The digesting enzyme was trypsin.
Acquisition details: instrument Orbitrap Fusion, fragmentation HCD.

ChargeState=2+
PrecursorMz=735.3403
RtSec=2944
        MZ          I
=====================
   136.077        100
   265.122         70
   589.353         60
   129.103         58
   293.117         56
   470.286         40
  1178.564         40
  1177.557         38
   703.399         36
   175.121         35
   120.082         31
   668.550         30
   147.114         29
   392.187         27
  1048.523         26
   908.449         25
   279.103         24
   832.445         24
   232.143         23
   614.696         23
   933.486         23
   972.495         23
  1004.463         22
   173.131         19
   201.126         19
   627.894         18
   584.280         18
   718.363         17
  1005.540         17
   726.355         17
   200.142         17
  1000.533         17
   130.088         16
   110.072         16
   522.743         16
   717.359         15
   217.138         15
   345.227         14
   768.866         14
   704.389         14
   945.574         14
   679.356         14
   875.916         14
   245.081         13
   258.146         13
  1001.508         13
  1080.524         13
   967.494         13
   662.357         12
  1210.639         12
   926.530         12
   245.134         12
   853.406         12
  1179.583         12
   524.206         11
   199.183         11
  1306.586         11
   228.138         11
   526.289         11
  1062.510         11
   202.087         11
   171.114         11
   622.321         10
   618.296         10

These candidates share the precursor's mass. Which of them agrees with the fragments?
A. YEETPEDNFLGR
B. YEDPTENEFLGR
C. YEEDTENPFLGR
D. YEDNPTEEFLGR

Answer C: YEEDTENPFLGR. Per candidate, the matched b and y ions number 7 for A, 7 for B, 11 for C and 7 for D.

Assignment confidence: very high, 99%
Peak annotations:
120.082 imm. F
136.077 imm. Y
175.121 y1
232.143 y2
265.122 a2
293.117 b2
345.227 y3
589.353 y5
703.399 y6
832.445 y7
933.486 y8
1048.523 y9
1177.557 y10
1178.564 y10 M+1
1306.586 y11